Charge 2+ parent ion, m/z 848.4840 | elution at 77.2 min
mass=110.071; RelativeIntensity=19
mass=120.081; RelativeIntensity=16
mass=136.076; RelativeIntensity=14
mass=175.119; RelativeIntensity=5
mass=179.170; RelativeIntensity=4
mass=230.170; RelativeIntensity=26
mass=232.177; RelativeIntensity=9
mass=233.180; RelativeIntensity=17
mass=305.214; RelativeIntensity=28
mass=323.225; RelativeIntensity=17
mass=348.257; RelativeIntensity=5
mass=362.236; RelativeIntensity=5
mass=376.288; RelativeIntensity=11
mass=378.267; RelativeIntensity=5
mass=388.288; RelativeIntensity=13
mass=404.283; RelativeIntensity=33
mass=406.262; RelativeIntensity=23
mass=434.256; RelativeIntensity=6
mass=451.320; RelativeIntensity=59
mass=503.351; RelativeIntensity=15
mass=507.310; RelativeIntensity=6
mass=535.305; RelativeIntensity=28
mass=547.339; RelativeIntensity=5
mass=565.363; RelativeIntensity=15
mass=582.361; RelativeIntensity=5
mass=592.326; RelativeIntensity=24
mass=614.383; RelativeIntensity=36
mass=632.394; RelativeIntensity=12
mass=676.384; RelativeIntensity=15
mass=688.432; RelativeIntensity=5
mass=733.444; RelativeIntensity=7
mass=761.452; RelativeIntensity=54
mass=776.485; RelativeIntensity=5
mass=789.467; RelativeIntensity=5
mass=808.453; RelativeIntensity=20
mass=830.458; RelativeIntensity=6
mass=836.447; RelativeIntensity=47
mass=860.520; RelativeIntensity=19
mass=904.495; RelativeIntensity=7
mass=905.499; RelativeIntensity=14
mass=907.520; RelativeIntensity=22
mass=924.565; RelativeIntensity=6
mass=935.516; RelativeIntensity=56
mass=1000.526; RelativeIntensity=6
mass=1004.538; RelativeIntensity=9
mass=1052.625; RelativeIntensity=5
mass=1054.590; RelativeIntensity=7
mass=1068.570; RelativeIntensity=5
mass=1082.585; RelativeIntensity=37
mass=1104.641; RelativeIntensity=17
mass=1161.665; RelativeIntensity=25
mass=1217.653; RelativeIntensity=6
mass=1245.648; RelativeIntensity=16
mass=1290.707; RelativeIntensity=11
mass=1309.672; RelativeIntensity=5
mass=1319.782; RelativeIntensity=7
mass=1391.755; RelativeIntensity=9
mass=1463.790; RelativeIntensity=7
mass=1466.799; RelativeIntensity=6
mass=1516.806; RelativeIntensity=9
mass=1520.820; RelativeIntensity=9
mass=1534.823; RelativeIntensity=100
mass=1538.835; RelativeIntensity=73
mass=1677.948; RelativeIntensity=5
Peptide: (tmtpro)-TEGPFVFYK(tmtpro) 0.99
Modifications: a TMTpro tag on the N-terminus and a TMTpro tag on K9; Elemental formula: C70[13C]14H124N12[15N]4O20; Share of listed intensity explained: 51%; Bond coverage: 7 of 8; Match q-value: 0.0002; Order taken from the database: P4-F5
Peaks accounted for: y1 (451.320), b6 (935.516), y3 (761.452), b5 (836.447), b7 (1082.585), y2 (614.383), intact tag (305.214), b2 (535.305), y7 (1161.665), b3 (592.326), b1 (406.262), a6 (907.520), a5 (808.453), y4 (860.520), y6 (1104.641), F immonium (120.081), b8 (1245.648), Y immonium (136.076), y8 (1290.707), a7 (1054.590), a2 (507.310), a8 (1217.653), a1 (378.267)

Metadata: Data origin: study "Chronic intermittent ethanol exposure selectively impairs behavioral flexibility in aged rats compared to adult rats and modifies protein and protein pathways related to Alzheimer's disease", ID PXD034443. Taxonomy: Rattus norvegicus. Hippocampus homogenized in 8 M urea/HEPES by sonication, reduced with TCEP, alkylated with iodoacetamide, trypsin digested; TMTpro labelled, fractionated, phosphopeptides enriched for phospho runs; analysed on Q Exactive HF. Peptides were generated by digestion with trypsin. Mass spectrometer: Q Exactive HF.